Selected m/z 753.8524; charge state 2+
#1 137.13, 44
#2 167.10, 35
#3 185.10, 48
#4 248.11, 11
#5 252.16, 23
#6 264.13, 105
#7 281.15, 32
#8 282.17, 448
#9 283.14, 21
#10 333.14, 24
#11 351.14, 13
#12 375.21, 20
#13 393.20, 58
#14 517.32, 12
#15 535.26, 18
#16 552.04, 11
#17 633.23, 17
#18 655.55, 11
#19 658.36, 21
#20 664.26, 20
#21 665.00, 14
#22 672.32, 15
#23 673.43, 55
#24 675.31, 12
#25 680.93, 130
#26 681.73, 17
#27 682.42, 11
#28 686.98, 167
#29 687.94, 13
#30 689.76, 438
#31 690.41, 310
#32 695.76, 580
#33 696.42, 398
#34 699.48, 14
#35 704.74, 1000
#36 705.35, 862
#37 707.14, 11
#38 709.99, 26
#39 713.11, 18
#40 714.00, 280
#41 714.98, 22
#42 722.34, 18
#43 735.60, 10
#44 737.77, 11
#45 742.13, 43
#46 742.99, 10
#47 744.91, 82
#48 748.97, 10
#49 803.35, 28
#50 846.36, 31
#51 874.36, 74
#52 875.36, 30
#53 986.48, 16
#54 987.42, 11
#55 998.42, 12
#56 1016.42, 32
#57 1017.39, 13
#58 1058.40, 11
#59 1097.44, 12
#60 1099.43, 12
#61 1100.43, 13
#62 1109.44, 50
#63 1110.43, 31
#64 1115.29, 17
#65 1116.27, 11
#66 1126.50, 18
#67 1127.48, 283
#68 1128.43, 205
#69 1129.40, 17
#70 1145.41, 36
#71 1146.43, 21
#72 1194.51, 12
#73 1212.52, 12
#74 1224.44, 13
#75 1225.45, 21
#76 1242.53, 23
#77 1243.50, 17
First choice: R[Label:13C(6)15N(4)]PEGPGAQAPSS[Phospho]PR[Label:13C(6)15N(4)]
Certainty: 98%
Alternatives: none
Calculated mass: 1505.6891 Da
Precursor error: +0.8 ppm
Protein match: Alpha-taxilin (TXLNA, P40222)
Position in protein: 504-517
Neutral mass: 1505.690 Da
Ions assigned: 185.10: y1, 282.17: y2, 264.13: b2, 393.20: b3, 803.35: b8, 874.36: b9, 167.10: y1-18, 351.14: y3-98, 535.26: y5-98, 1016.42: y11-98, 1145.41: y12-98, 1242.53: y13-98, 375.21: b3-18, 658.36: b7-17, 1127.48: b12-98, 846.36: a9, 704.74: precursor-98^2+, 744.91: precursor-18^2+, 875.36: b9 isotope, 1017.39: y11-98 isotope, 1128.43: b12-98 isotope, 1146.43: y12-98 isotope

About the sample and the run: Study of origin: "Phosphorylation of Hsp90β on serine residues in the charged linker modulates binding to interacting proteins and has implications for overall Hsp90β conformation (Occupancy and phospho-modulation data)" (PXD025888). In terms of species, the sample is from Homo sapiens. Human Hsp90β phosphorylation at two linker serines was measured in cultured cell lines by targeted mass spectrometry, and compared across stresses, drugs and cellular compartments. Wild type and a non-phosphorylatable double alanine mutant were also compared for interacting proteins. Acquired on Orbitrap Fusion. The fragment scans are low resolution (about ±0.5 m/z).